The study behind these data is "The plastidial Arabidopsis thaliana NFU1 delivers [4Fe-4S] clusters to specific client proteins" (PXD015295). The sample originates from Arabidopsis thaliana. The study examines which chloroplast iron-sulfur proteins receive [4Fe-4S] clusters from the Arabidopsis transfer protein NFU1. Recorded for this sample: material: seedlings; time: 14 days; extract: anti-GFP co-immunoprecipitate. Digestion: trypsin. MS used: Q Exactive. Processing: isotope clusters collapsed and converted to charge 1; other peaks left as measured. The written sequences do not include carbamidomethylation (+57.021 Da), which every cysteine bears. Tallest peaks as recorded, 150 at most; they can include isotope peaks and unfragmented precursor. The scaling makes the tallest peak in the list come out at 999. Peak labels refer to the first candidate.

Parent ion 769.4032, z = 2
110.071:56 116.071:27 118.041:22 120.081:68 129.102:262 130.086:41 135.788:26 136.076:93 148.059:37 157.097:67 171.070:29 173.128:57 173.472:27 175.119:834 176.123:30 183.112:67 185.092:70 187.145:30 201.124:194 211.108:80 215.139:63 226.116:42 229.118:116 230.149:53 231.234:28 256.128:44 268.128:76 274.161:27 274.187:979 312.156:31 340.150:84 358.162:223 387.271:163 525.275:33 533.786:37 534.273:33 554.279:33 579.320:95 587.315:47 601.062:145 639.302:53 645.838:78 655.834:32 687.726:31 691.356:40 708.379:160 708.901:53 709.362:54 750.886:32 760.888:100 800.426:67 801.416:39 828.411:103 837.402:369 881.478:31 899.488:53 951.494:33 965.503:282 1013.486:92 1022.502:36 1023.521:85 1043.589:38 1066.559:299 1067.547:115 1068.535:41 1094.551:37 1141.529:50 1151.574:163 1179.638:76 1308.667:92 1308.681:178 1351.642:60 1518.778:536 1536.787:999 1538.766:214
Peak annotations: 175.119 y1 +R | 579.320 y5 | 708.379 y6 +E | 837.402 y7 +E | 965.503 y8 +K | 1066.559 y9 +T | 533.786 y9^2 | 1179.638 y10 +L | 1308.681 y11 +E | 229.118 b2 +EV | 358.162 b3 +E | 525.275 y9-NH3^2 | 645.838 y11-H2O^2 | 211.108 b2-H2O | 340.150 b3-H2O | 554.279 b5-H2O | 201.124 a2 | 1536.787 precursor | 120.081 F immonium | 176.123 y1 isotope
Likeliest peptide: EVELTKEESGFLR picked at isotope +1, 90%
Calculated mass: 1535.7831 Da; Explained intensity: 46%